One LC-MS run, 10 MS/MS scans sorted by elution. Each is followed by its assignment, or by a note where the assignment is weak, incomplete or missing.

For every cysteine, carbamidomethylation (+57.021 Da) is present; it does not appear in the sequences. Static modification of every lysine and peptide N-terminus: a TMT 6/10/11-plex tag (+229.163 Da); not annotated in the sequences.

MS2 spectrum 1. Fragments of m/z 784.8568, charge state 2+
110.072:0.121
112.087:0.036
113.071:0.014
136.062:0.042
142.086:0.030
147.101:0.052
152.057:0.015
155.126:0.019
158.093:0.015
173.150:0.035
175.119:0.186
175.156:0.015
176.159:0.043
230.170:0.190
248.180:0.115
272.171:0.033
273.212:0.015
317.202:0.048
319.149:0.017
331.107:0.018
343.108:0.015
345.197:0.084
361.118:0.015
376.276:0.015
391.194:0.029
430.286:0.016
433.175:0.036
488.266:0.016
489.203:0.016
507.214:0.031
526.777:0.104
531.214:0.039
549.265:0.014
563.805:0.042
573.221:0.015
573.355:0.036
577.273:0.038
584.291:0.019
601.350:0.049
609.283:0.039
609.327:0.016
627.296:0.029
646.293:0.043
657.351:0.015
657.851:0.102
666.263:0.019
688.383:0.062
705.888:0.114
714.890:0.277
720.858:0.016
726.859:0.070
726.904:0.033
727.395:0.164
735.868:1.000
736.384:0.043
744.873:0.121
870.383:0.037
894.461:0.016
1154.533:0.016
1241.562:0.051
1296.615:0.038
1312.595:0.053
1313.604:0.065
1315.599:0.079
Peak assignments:
  175.119 y1
  391.194 y3
  577.273 y4
  317.202 b1
  488.266 b3
  601.350 b4
  688.383 b5
  158.093 y1-NH3
  646.293 y5-H3PO4
  870.383 y7-H3PO4
  1154.533 y10-H3PO4
  894.461 b7-H3PO4
  584.291 b9-H3PO4^2+
  1296.615 b10-H3PO4
  573.355 a4
  735.868 prec-H3PO4^2+
  110.072 H immonium
  112.087 R-NH3 immonium
  230.170 cleaved tag
Matches: {"SNGLSHS[+79.9663]WSER": "near certain"}

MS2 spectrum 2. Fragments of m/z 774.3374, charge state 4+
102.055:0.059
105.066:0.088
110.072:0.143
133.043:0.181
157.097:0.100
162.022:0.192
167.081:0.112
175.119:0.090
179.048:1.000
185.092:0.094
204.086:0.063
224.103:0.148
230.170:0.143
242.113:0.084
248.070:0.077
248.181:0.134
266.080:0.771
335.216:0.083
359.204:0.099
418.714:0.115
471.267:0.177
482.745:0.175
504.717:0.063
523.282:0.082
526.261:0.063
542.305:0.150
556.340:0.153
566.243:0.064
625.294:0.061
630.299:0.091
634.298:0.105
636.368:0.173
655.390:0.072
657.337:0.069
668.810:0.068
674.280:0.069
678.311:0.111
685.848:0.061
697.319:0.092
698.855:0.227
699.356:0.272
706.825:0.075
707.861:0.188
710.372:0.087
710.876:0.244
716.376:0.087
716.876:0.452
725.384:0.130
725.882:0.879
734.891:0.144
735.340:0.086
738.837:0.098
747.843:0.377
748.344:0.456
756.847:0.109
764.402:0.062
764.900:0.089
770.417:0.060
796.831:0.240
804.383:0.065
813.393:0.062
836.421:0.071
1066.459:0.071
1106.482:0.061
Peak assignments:
  179.048 y1
  266.080 y2
  248.070 y2-H2O
  1066.459 y10-CH4SO
  556.340 b3-H3PO4
  335.216 b4-H3PO4^2+
  836.421 b5-H3PO4
  418.714 b5-H3PO4^2+
  482.745 b6-H3PO4^2+
  526.261 b7-H3PO4^2+
  566.243 b7-H2O^2+
  634.298 b9-H3PO4^2+
  674.280 b9-H2O^2+
  756.847 b12-H3PO4^2+
  796.831 b12-H2O^2+
  813.393 b13-H3PO4^2+
  224.103 internal-PSG-H2O
  242.113 internal-PSG
  102.055 E immonium
  110.072 H immonium
  133.043 C(cam) immonium
  230.170 cleaved tag
Matches: {"SRT[+79.9663]LS[+79.9663]QSSESGTLPSGPPGHTM[+15.9949]EVSC": "toss-up", "S[+79.9663]RTLS[+79.9663]QSSESGTLPSGPPGHTM[+15.9949]EVSC": "toss-up"}
The doubt is over which residue is modified.

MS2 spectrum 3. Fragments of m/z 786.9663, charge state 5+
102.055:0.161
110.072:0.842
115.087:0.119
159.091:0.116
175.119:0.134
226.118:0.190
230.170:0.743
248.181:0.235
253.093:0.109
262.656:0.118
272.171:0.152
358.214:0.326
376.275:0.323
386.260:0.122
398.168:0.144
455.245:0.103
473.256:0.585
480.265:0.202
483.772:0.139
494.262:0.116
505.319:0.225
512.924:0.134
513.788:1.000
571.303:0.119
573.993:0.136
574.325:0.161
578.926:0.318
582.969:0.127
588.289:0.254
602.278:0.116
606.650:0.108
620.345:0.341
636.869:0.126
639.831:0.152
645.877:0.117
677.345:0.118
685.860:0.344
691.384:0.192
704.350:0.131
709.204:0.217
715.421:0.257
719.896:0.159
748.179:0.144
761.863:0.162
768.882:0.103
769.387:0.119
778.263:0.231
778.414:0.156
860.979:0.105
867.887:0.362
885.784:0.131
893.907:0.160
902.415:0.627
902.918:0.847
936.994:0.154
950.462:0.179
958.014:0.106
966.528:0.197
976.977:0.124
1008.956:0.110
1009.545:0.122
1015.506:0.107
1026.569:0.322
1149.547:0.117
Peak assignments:
  175.119 y1
  272.171 y2
  715.421 y6
  358.214 y6^2+
  1026.569 y9
  513.788 y9^2+
  571.303 y10^2+
  639.831 y11^2+
  704.350 y12^2+
  761.863 y13^2+
  768.882 b9^2+
  512.924 b9^3+
  582.969 b11^3+
  606.650 b12^3+
  1015.506 b14^2+
  677.345 b14^3+
  1009.545 y9-NH3
  902.415 y16-H3PO4^2+
  473.256 b3-H3PO4
  719.896 b9-H3PO4^2+
  966.528 b14-H3PO4^2+
  253.093 internal-HD
  494.262 internal-PLAPD
  102.055 E immonium
  110.072 H immonium
  159.091 W immonium
  230.170 cleaved tag
  769.387 b9^2+ isotope
  902.918 y16-H3PO4^2+ isotope
Matches: {"SSS[+79.9663]PTSHWKPLAPDPS[+79.9663]DDEHDPVDSISRPR": "toss-up", "S[+79.9663]SSPTSHWKPLAPDPS[+79.9663]DDEHDPVDSISRPR": "long shot", "SS[+79.9663]SPTSHWKPLAPDPS[+79.9663]DDEHDPVDSISRPR": "long shot"}
The doubt is over which residue is modified.

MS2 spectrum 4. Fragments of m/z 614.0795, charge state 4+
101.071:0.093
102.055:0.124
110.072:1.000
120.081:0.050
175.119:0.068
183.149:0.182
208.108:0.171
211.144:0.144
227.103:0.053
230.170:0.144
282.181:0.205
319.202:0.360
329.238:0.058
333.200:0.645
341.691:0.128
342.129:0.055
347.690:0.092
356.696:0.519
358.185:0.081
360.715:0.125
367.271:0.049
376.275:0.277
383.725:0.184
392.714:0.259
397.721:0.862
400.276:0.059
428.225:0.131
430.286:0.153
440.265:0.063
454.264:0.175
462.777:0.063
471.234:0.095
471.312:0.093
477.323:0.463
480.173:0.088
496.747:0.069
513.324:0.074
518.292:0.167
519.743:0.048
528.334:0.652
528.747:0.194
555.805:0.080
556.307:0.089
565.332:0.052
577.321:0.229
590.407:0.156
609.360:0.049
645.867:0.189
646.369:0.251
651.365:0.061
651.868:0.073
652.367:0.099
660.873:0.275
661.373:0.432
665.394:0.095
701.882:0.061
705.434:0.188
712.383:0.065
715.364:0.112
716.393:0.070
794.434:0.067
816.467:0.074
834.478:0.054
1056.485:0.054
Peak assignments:
  175.119 y1
  329.238 b1
  400.276 b2
  471.312 b3
  528.334 b4
  665.394 b5
  333.200 b5^2+
  794.434 b6
  397.721 b6^2+
  454.264 b7^2+
  518.292 b8^2+
  428.225 y4-H3PO4
  712.383 y6-H3PO4
  356.696 y6-H3PO4^2+
  555.805 y10-H3PO4^2+
  660.873 y12-H3PO4^2+
  183.149 internal-PL-CO
  211.144 internal-PL
  282.181 internal-PLA
  609.360 internal-PLAIVD
  101.071 Q immonium
  102.055 E immonium
  110.072 H immonium
  230.170 cleaved tag
  556.307 y10-H3PO4^2+ isotope
  661.373 y12-H3PO4^2+ isotope
Matches: {"VAAGHELQPLAIVDQRPS[+79.9663]SR": "toss-up", "VAAGHELQPLAIVDQRPSS[+79.9663]R": "toss-up"}
The doubt is over which residue is modified.

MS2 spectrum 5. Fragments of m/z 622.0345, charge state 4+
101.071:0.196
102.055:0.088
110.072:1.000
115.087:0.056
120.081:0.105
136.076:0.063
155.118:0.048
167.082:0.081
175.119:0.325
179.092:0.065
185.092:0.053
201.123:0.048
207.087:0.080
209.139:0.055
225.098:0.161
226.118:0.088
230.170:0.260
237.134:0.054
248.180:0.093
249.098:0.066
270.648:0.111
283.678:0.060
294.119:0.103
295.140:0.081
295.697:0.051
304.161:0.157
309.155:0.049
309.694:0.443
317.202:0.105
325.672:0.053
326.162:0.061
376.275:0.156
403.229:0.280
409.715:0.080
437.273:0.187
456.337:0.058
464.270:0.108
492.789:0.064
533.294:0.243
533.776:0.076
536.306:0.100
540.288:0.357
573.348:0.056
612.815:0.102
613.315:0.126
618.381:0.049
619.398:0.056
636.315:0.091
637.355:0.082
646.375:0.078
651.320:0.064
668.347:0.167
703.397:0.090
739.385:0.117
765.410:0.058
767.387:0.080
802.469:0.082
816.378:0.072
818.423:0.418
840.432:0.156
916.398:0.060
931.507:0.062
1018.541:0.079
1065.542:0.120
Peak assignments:
  175.119 y1
  304.161 y2
  403.229 y3
  540.288 y4
  270.648 y4^2+
  668.347 y5
  739.385 y6
  840.432 y7
  1065.542 y9
  317.202 b1
  464.270 b2
  916.398 b6
  651.320 y5-NH3
  325.672 y5-H2O^2+
  326.162 y5-NH3^2+
  636.315 y11-H3PO4^2+
  533.294 b3-H3PO4
  646.375 b4-H3PO4
  703.397 b5-H3PO4
  818.423 b6-H3PO4
  931.507 b7-H3PO4
  1018.541 b8-H3PO4
  201.123 internal-LS
  207.087 internal-SH-H2O
  209.139 internal-HV-CO
  225.098 internal-SH
  226.118 internal-PQ
  237.134 internal-HV
  101.071 Q immonium
  102.055 E immonium
  110.072 H immonium
  120.081 F immonium
  230.170 cleaved tag
Matches: {"SFS[+79.9663]LGDLSHS[+79.9663]PQTAQHVER": "near certain"}

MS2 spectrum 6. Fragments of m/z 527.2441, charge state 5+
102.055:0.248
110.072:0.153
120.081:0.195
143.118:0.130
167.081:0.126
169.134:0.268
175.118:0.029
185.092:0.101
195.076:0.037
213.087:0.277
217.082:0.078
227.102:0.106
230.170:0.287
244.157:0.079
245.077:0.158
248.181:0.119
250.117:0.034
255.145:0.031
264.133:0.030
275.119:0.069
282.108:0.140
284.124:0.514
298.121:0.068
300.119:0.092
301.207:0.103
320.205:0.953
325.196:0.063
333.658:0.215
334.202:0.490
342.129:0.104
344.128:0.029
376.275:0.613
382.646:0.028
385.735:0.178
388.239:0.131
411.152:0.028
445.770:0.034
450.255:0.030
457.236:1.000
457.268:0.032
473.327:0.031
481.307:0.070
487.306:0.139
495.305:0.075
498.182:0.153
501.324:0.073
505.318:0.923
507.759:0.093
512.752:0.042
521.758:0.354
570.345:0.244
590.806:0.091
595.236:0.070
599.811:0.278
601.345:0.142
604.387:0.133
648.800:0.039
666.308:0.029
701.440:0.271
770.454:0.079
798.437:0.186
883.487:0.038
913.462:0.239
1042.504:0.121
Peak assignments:
  376.275 y1
  505.318 y2
  604.387 y3
  701.440 y4
  648.800 y9^2+
  301.207 b1
  388.239 b2
  501.324 b3
  487.306 y2-H2O
  244.157 y2-H2O^2+
  770.454 y5-H3PO4
  385.735 y5-H3PO4^2+
  450.255 y6-H3PO4^2+
  599.811 y9-H3PO4^2+
  570.345 b4-H3PO4
  798.437 b6-H3PO4
  913.462 b7-H3PO4
  1042.504 b8-H3PO4
  473.327 a3
  282.108 internal-PDS-H2O
  300.119 internal-PDS
  342.129 internal-DEP
  344.128 internal-PMD
  102.055 E immonium
  230.170 cleaved tag
Matches: {"ASLS[+79.9663]PMDEPVPDSES[+79.9663]PVEK": "near certain"}

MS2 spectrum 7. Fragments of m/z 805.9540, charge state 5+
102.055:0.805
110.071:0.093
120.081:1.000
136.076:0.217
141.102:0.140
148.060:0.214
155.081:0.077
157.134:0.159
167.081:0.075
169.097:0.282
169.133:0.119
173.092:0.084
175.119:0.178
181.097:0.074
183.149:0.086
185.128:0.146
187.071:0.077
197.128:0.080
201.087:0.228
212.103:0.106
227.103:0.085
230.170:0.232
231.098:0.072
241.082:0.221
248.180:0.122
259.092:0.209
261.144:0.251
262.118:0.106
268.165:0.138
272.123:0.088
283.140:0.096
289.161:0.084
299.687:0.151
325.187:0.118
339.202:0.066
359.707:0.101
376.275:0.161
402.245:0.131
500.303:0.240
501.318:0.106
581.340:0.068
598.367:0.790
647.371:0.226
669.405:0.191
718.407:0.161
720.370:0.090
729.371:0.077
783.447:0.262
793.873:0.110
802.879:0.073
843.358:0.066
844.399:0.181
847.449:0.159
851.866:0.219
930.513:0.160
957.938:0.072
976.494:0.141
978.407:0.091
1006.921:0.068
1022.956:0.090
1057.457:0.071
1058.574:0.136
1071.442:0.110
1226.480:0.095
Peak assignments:
  175.119 y1
  289.161 y2
  402.245 y3
  501.318 y4
  598.367 y5
  299.687 y5^2+
  669.405 y6
  783.447 y7
  930.513 y8
  1058.574 y10
  500.303 b3
  647.371 b4
  718.407 b5
  847.449 b6
  976.494 b7
  581.340 y5-NH3
  268.165 internal-APV
  272.123 internal-EAA
  283.140 internal-NAP
  102.055 E immonium
  120.081 F immonium
  230.170 cleaved tag
Matches: {"GVNFAEEPMRS[+79.9663]DS[+79.9663]ENGEEEEAAEAGAFNAPVINR": "very likely"}

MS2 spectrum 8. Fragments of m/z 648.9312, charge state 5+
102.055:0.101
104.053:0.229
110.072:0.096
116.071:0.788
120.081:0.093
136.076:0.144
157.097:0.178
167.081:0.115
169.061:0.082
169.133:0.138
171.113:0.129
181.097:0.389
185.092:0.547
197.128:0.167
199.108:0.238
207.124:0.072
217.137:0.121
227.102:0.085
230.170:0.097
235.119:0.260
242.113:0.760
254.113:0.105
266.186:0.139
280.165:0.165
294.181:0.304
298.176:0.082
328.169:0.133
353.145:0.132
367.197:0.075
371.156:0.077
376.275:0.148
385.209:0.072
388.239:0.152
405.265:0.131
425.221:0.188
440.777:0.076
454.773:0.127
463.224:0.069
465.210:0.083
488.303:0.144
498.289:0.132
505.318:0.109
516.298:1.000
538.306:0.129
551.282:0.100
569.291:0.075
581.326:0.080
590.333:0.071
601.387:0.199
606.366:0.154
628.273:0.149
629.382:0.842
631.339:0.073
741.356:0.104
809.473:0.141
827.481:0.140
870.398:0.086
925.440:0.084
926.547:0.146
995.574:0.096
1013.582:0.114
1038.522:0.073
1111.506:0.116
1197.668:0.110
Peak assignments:
  116.071 y1
  388.239 b2
  516.298 b3
  629.382 b4
  827.481 b6
  926.547 b7
  1013.582 b8
  1197.668 b10
  185.092 y2-H3PO4
  242.113 y3-H3PO4
  371.156 y4-H3PO4
  1111.506 y10-H3PO4
  498.289 b3-H2O
  809.473 b6-H2O
  995.574 b8-H2O
  488.303 a3
  601.387 a4
  169.133 internal-PV-CO
  171.113 internal-PT-CO
  181.097 internal-PT-H2O
  197.128 internal-PV
  199.108 internal-PT
  207.124 internal-PH-CO
  235.119 internal-PH
  280.165 internal-PTV-H2O
  294.181 internal-PPV
  298.176 internal-PTV
  328.169 internal-PVM
  385.209 internal-PTVS
  425.221 internal-PPVM
  465.210 internal-PHTE
  538.306 internal-PPVMI
  569.291 internal-PTVSPS
  628.273 internal-PHTEY
  741.356 internal-PHTEYI
  102.055 E immonium
  104.053 M immonium
  110.072 H immonium
  136.076 Y immonium
  230.170 cleaved tag
Matches: {"GTQLPTVSPSPPVMIPTVPHTEYIEGS[+79.9663]P": "likely", "GTQLPTVSPS[+79.9663]PPVMIPTVPHTEYIEGSP": "long shot"}
The doubt is over which residue is modified.

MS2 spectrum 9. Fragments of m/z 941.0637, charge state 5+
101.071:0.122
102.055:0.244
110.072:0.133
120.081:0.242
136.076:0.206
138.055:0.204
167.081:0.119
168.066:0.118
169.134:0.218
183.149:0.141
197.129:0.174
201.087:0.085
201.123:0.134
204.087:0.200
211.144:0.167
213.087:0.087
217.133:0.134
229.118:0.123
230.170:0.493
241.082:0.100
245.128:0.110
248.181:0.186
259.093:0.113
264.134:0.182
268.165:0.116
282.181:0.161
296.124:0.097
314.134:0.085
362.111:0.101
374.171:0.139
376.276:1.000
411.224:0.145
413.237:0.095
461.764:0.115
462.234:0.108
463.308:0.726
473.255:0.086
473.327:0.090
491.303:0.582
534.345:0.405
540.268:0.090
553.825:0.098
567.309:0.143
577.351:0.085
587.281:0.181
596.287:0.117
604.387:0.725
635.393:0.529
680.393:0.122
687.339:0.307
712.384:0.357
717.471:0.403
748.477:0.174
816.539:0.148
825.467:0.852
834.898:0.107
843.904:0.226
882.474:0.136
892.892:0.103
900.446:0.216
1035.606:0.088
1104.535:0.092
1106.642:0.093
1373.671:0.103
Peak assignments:
  376.276 y1
  463.308 y2
  534.345 y3
  635.393 y4
  748.477 y5
  473.255 b2
  712.384 b5
  825.467 b6
  1035.606 b8
  1106.642 b9
  282.181 internal-ALP
  362.111 internal-PPS[+79.9663]
  411.224 internal-PLAE
  540.268 internal-PLAEE
  101.071 Q immonium
  102.055 E immonium
  230.170 cleaved tag
Matches: {"DQPAALPLAEETANLPPS[+79.9663]PPPS[+79.9663]PASEQTATVEEDLLTASK": "toss-up", "DQPAALPLAEETANLPPS[+79.9663]PPPSPAS[+79.9663]EQTATVEEDLLTASK": "long shot", "DQPAALPLAEETANLPPSPPPS[+79.9663]PAS[+79.9663]EQTATVEEDLLTASK": "long shot", "DQPAALPLAEETANLPPS[+79.9663]PPPSPASEQTAT[+79.9663]VEEDLLTASK": "long shot"}
The doubt is over which residue is modified.

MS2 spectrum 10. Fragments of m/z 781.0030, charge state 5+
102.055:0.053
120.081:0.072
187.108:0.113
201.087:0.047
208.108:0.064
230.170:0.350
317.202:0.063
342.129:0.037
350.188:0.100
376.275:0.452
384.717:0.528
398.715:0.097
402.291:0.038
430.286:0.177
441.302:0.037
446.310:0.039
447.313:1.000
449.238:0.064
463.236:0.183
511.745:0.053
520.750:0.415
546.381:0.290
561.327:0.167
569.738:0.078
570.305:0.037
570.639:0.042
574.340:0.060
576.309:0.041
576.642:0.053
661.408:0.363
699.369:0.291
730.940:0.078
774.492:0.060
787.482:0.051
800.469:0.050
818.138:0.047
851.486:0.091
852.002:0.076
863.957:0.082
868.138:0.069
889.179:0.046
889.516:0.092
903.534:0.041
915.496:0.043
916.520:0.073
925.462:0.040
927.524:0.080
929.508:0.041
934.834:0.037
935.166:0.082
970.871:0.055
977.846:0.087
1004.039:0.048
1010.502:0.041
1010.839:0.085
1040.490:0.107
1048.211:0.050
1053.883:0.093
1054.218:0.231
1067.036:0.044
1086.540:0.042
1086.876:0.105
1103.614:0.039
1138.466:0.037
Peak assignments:
  376.275 y1
  447.313 y2
  546.381 y3
  661.408 y4
  774.492 y5
  903.534 y6
  1103.614 y8
  730.940 y9^2+
  787.482 y10^2+
  852.002 y11^2+
  916.520 y12^2+
  851.486 y16^3+
  889.179 y17^3+
  927.524 y18^3+
  317.202 b1
  430.286 b2
  561.327 b3
  1138.466 b8-H3PO4
  402.291 a2
  201.087 internal-AE
  342.129 internal-PED
  574.340 internal-TKD
  102.055 E immonium
  120.081 F immonium
  230.170 cleaved tag
  889.516 y17^3+ isotope
Matches: {"SLMS[+79.9663]S[+79.9663]PEDLTKDFEELKAEEIDVAK": "near certain"}

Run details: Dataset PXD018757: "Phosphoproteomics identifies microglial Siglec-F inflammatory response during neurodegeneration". The sample originates from Mus musculus. Sample conditions: method: TMT labelled, phosphopeptide enrichment, LC-MS/MS. Proteins were proteolysed with trypsin. Fragmentation = HCD.